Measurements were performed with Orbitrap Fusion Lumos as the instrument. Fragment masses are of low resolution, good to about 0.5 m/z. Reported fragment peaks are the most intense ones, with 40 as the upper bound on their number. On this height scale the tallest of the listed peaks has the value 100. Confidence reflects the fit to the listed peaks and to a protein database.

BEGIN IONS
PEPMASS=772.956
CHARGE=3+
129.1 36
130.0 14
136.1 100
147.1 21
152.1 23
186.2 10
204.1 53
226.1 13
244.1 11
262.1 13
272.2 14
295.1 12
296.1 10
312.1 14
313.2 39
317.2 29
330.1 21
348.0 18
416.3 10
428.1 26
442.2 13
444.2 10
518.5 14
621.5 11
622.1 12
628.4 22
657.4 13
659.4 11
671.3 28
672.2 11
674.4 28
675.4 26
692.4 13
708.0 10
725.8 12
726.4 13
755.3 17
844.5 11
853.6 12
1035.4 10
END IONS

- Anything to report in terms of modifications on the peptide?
  Yes, as follows: phosphorylation on S1 and phosphorylation on S12.

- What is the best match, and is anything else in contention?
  {"S(+79.97)DKENDPEHDES(+79.97)DNEVLGK": "99%"}

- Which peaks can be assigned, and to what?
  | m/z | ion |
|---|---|
| 129.1 | y1-H2O |
| 147.1 | y1 |
| 186.2 | y2-H2O |
| 204.1 | y2 |
| 313.2 | b3-H3PO4 |
| 317.2 | y3 |
| 330.1 | y6(2+) |
| 416.3 | y4 |
| 442.2 | b4-H3PO4 |
| 659.4 | y6 |
| 671.3 | b6-H3PO4 |
| 672.2 | b6-H3PO4 13C |
| 726.4 | y12(2+) |

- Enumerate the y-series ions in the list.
  y1, y2, y3, y4, y6 and y12.

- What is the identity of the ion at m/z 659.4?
  The m/z 659.4 peak is y6, meaning the last 6 residues (NEVLGK), charge 1+.